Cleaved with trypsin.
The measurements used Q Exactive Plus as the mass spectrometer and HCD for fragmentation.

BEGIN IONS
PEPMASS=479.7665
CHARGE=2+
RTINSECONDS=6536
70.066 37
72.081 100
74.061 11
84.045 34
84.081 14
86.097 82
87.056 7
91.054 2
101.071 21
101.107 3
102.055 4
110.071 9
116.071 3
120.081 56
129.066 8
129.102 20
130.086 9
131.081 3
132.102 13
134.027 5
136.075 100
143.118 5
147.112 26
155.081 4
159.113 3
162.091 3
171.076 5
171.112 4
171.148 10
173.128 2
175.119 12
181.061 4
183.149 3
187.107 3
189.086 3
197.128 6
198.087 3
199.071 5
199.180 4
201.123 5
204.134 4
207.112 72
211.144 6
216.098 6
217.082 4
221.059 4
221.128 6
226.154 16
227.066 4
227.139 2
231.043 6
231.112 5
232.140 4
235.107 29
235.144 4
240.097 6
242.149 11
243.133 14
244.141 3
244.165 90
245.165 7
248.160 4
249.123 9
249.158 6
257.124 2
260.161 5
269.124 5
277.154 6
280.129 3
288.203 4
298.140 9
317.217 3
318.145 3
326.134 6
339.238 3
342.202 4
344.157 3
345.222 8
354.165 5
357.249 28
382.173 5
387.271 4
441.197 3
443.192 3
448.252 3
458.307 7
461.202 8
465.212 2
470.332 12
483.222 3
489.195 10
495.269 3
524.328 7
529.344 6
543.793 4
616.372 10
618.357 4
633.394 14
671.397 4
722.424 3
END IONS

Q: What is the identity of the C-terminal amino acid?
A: K = lysine.

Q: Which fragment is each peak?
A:
mz,ion
147.112,y1 +K
244.165,y2 +P
357.249,y3 +L
470.332,y4 +L
633.394,y5 +Y
227.066,b2 +[Gln->pyro-Glu]-QD
326.134,b3 +V
489.195,b4 +Y
129.102,y1-18
130.086,y1-17
226.154,y2-18
227.139,y2-17
339.238,y3-18
616.372,y5-17
84.045,a1
199.071,a2
298.140,a3
461.202,a4
183.149,internal-LP-28
211.144,internal-LP
249.158,internal-YL-28
277.154,internal-YL
70.066,immonium P
72.081,immonium V
84.081,immonium K-17
86.097,immonium L/I
101.071,immonium Q
101.107,immonium K
136.075,immonium Y

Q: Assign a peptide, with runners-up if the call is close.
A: [Gln->pyro-Glu]-QDVYLLPK - confident, 99%

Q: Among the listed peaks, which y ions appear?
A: y1, y2, y3, y4 and y5.

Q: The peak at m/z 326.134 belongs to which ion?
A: m/z 326.134 is labelled b3, which refers to the first 3 residues (QDV), charge 1+.

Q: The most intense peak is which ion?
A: That peak, m/z 72.081, is immonium V: the immonium ion of valine.